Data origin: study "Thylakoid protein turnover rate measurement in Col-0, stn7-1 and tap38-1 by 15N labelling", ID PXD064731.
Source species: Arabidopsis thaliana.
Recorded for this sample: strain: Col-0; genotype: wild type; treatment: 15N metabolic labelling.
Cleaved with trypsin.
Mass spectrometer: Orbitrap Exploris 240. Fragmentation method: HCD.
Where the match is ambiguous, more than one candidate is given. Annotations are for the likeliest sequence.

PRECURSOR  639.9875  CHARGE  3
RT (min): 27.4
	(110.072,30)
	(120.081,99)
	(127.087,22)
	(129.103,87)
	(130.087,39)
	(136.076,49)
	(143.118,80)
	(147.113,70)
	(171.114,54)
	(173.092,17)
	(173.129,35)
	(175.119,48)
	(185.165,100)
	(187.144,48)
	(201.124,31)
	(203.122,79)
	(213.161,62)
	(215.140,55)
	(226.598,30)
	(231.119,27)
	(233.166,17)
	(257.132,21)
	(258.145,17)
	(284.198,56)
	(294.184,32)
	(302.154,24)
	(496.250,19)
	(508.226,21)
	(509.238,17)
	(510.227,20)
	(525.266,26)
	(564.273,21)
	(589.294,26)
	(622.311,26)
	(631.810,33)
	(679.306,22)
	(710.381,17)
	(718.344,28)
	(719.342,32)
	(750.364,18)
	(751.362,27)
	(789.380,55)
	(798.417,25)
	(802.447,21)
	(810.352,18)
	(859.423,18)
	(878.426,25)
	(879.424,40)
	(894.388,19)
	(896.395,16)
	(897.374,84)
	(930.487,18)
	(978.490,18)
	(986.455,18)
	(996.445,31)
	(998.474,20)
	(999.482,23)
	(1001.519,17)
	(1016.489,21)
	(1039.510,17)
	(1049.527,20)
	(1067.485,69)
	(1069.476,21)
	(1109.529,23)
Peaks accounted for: 147.113 is y1 +K, 589.294 is y5, 718.344 is y6 +E, 789.380 is y7 +A, 859.423 is y16^2+, 201.124 is b2 +LS, 1016.489 is b10, 129.103 is y1-H2O, 130.087 is y1-NH3, 258.145 is y2-NH3, 998.474 is b10-H2O, 999.482 is b10-NH3, 173.129 is a2
Interpretation: LSEKEAEAASLAEDAQQK
Est. probability: 90%
PTMs: none | Chemical formula: C79H132N22O33 | Theoretical neutral mass: 1916.9327 Da | Precursor mass error: +4.1 ppm | Explained intensity: 21% | Bonds covered: 6 of 17 | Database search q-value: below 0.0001 | Order taken from the database: L1-S2, E3-S10, D14-Q17